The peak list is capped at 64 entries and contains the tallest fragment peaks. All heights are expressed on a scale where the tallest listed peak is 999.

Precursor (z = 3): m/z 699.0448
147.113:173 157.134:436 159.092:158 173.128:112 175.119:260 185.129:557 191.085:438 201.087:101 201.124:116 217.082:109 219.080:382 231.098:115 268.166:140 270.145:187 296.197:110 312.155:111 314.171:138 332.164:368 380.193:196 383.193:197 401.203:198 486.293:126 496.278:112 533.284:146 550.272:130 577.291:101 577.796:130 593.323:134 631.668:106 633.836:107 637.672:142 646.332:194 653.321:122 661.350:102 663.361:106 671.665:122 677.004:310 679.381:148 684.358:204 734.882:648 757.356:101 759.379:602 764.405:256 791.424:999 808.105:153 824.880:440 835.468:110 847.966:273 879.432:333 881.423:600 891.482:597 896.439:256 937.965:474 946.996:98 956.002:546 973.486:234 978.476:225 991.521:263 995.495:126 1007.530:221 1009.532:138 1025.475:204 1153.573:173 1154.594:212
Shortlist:
1. LAQ(+0.98)SILTTLKEHPEAWTR	99%
Modifications: deamidation on Q3 | Formula: C94H151N25O29 | Calculated mass: 2094.1110 Da | Explained intensity: 54% | Protein: Exportin-1 (emb, Q9TVM2) | Residues the ladder does not order: P13-E14, A15-T17
Interpreted peaks: 175.119 is y1 +R; 533.284 is y4 +AWT; 759.379 is y6 +PE; 380.193 is y6^2+; 896.439 is y7 +H; 1025.475 is y8 +E; 1153.573 is y9 +K; 577.291 is y9^2+; 633.836 is y10^2+ +L; 684.358 is y11^2+ +T; 734.882 is y12^2+ +T; 791.424 is y13^2+ +L; 847.966 is y14^2+ +I; 891.482 is y15^2+ +S; 956.002 is y16^2+ +Q(+0.98); 637.672 is y16^3+; 991.521 is y17^2+ +A; 661.350 is y17^3+; 185.129 is b2 +LA; 314.171 is b3 +Q(+0.98); 401.203 is b4 +S; 946.996 is y16-18^2+; 383.193 is b4-18; 496.278 is b5-18; 157.134 is a2; 173.128 is internal SI-28; 201.087 is internal AQ(+0.98); 201.124 is internal SI; 217.082 is internal Q(+0.98)S; 159.092 is imm. W; 577.796 is y9^2+ M+1

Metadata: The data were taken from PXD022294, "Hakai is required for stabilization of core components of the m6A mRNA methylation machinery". This one is from Drosophila melanogaster. The proteins were cleaved with trypsin. Fragmentation was carried out by HCD, with Q Exactive Plus as the instrument.